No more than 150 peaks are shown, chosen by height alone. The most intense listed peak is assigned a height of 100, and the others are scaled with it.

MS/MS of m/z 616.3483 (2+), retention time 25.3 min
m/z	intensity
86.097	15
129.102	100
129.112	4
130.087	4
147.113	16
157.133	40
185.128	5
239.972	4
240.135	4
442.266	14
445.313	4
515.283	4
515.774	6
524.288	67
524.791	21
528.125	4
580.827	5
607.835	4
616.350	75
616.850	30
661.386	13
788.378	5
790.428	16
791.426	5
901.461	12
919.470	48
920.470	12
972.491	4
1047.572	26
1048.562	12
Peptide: AIKEESEGKLK
Conf.: 99%
Modifications: none
Intensity explained: 94%
Neutral mass: 1230.682 Da
Stretches of unproven order: S6-E7, G8-K9
Peak labels: 86.097 is imm. L/I | 129.102 is y1-H2O | 130.087 is y1-NH3 | 147.113 is y1 | 157.133 is a2 | 185.128 is b2 | 442.266 is b4 | 445.313 is y4 | 515.283 is y9-H2O^2 | 515.774 is y9-NH3^2 | 524.288 is y9^2 | 524.791 is y9^2 iso1 | 580.827 is y10^2 | 607.835 is precursor-NH3^2 | 616.350 is precursor^2 | 616.850 is precursor^2 iso1 | 661.386 is y6 | 790.428 is y7 | 791.426 is y7 iso1 | 901.461 is y8-H2O | 919.470 is y8 | 920.470 is y8 iso1 | 972.491 is b9 | 1047.572 is y9

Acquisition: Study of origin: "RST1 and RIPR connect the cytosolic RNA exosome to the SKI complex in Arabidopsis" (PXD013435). Organism of origin: Arabidopsis thaliana. Sample details: strain: Col-0; material: flower buds. The proteins had been digested by trypsin. MS instrument: Q Exactive.